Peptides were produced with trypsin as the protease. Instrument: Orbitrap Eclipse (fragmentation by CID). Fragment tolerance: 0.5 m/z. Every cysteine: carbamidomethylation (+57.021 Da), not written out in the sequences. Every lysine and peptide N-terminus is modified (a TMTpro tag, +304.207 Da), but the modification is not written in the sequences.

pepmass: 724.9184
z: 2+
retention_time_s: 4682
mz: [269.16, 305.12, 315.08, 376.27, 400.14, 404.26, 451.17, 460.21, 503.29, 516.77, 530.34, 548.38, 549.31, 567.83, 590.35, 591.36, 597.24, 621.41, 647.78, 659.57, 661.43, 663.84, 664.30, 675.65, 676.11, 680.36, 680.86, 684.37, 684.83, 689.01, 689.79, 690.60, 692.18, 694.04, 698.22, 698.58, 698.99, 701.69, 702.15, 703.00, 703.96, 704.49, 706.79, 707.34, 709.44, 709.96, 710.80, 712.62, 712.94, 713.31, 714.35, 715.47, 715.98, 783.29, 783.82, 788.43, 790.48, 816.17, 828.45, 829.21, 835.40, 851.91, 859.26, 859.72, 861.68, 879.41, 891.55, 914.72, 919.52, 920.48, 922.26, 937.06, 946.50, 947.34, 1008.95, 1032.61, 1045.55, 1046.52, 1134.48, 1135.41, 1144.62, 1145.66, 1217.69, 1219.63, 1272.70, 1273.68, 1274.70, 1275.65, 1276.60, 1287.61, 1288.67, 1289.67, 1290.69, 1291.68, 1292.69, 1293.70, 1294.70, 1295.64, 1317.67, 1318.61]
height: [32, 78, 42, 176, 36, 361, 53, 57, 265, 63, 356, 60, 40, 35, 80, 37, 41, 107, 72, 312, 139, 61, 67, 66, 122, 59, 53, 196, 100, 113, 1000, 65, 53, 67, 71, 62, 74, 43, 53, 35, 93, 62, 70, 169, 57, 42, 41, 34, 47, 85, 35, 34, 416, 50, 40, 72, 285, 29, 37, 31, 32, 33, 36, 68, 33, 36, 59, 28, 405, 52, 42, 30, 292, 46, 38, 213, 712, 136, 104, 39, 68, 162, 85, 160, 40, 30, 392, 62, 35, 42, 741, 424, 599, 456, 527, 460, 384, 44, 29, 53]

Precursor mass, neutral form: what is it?
1447.822 Da, the result of (m/z minus 1.00728) times 2.

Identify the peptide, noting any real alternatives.
VVSAEELLER
Estimated probability: 99%
Could also be: nothing close

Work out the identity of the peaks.
376.27 is a1 | 404.26 is b1 | 503.29 is b2 | 530.34 is y4 | 590.35 is b3 | 591.36 is b3 13C | 659.57 is y5 | 661.43 is b4 | 715.98 is precursor-18(2+) | 788.43 is y6 | 790.48 is b5 | 891.55 is a6 | 919.52 is b6 | 920.48 is b6 13C | 946.50 is y8 | 947.34 is y8 13C | 1032.61 is b7 | 1045.55 is y9 | 1046.52 is y9 13C | 1145.66 is b8 | 1274.70 is b9 | 1275.65 is b9 13C

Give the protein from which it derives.
Vancomycin response regulator VanR (KY5_0097, A0A291Q0T9), residues 168 to 177 (not unique: other genes encoding it, 2).

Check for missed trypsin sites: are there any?
Zero missed sites.

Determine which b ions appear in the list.
b1, b2, b3, b4, b5, b6, b7, b8 and b9.